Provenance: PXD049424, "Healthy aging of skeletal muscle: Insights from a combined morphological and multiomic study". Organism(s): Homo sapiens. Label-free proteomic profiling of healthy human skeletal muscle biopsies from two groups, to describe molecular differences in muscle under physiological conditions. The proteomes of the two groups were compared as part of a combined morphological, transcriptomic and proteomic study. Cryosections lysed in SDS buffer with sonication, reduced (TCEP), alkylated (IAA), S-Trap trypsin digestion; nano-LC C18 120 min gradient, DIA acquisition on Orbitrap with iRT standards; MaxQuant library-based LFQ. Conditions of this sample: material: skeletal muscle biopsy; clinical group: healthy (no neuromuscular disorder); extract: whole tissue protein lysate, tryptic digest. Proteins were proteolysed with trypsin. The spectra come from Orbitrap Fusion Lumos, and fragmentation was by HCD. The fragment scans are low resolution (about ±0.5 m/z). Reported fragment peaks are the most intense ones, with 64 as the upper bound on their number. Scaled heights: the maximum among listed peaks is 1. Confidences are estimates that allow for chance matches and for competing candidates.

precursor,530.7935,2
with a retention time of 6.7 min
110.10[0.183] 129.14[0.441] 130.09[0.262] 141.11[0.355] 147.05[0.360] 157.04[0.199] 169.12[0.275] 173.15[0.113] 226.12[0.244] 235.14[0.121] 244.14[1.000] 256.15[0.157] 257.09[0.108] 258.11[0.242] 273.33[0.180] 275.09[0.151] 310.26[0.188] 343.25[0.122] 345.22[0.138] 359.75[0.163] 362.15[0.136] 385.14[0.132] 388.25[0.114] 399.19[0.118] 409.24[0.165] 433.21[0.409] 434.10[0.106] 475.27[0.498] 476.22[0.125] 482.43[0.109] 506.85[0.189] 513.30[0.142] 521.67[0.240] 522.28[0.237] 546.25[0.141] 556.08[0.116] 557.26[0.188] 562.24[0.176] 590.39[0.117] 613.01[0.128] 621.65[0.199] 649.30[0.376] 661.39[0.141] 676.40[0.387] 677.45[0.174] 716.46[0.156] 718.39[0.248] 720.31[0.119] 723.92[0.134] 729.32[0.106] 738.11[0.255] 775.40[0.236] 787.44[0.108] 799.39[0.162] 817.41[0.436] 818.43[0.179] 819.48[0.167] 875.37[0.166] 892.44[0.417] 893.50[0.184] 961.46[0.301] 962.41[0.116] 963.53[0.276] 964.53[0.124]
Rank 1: PASEPHVVPK, 99%
Calculated mass: 1059.5713 Da; Mass error: +1.1 ppm; Intensity explained: 46%; Bond coverage: 7 of 9; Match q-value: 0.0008; Protein: Titin (TTN, Q8WZ42)
Fragment matches: H immonium at 110.10, y1-H2O at 129.14, a2 at 141.11, y1 at 147.05, b2 at 169.12, y2-H2O at 226.12, y2 at 244.14, b3 at 256.15, y3 at 343.25, b4 at 385.14, y9++ at 482.43, parent-H2O++ at 521.67, y6 at 676.40, y6 isotope at 677.45, b7 at 718.39, y7-H2O at 787.44, b8-H2O at 799.39, b8 at 817.41, b8 isotope at 818.43, y8 at 892.44, y8 isotope at 893.50, y9 at 963.53, y9 isotope at 964.53